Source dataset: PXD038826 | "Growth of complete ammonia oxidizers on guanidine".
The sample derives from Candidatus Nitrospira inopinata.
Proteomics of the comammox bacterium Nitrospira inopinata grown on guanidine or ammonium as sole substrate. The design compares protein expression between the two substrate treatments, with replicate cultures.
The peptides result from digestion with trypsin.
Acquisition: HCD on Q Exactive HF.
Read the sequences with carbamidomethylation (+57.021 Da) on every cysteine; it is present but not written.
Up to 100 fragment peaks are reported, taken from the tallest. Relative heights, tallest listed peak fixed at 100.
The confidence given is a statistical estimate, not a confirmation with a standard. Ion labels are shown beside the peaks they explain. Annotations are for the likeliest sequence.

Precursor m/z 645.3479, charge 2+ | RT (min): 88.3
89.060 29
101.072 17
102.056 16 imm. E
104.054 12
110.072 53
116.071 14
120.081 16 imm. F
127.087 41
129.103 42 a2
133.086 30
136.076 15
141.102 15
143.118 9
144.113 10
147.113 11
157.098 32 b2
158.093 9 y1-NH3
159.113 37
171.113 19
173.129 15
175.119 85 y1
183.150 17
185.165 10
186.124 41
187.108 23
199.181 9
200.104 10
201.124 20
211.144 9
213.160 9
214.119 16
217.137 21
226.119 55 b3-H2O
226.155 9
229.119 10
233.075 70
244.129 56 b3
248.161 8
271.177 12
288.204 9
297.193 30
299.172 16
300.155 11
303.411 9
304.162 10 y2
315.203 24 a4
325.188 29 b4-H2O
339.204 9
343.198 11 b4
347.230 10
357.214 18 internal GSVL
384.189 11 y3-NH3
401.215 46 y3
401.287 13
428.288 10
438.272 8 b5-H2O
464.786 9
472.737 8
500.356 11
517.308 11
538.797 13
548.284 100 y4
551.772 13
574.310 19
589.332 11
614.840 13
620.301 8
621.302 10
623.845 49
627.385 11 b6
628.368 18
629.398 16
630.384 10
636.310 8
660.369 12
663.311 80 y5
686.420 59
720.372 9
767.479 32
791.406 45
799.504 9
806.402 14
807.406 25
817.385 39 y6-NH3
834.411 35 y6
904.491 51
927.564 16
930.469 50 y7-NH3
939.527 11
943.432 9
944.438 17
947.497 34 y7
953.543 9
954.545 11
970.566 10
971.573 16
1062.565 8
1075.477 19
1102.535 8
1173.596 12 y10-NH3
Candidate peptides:
1. VGSVLK(+43.01)DFPER (0.90)
Monoisotopic mass: 1288.6776 Da | Matched intensity: 38% | Bond coverage: 9 of 10 | Species: Candidatus Nitrospira | Measured neutral mass: 1288.681 Da | Stretches of unproven order: V1-G2